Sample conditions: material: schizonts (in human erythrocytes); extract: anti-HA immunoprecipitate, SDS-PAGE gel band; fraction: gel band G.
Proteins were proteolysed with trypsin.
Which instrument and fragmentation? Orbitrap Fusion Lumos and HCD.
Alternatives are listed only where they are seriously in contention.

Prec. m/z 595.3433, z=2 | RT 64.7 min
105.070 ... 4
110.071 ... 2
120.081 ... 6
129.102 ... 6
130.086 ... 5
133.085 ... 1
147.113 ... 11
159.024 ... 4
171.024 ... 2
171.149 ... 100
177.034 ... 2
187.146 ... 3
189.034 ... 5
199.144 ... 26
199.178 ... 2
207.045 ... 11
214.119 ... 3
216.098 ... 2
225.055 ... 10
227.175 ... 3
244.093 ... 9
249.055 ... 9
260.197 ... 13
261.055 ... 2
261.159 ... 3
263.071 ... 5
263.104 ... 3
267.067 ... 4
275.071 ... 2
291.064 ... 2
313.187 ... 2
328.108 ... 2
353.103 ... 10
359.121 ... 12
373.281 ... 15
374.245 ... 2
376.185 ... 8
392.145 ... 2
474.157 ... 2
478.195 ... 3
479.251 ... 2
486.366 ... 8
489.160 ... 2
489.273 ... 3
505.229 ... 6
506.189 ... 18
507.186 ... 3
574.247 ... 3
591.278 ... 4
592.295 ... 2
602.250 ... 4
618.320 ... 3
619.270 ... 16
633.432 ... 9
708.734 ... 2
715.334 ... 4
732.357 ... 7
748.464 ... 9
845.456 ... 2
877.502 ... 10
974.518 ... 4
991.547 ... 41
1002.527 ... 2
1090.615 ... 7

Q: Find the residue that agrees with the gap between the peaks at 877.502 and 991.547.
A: Gap 114.045: asparagine (N), residue mass 114.043.

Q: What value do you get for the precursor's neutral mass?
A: Subtract 1.00728 from the m/z and multiply the result by 2: 1188.672 Da.

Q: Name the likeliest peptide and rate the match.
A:
#1 VVNEDFLLLK | secure

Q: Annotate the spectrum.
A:
ion	m/z
Imm-F	120.081
y1-H2O	129.102
y1-NH3	130.086
y1	147.113
a2	171.149
b2	199.144
int. VN	214.119
int. NE-CO	216.098
int. LL	227.175
int. NE	244.093
y2	260.197
int. FL	261.159
int. DF	263.104
b3	313.187
int. NED	359.121
y3	373.281
int. FLL	374.245
int. DFL	376.185
int. EDF	392.145
y4	486.366
int. DFLL	489.273
int. EDFL	505.229
int. NEDF	506.189
y5	633.432
y6	748.464
y7	877.502
y8-NH3	974.518
y8	991.547
y9	1090.615

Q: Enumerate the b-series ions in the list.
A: b2 and b3.

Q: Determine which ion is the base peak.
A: That's a2 at m/z 171.149, in other words the first 2 residues (VV), charge 1+, minus CO.

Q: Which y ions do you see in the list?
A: y1, y2, y3, y4, y5, y6, y7, y8 and y9.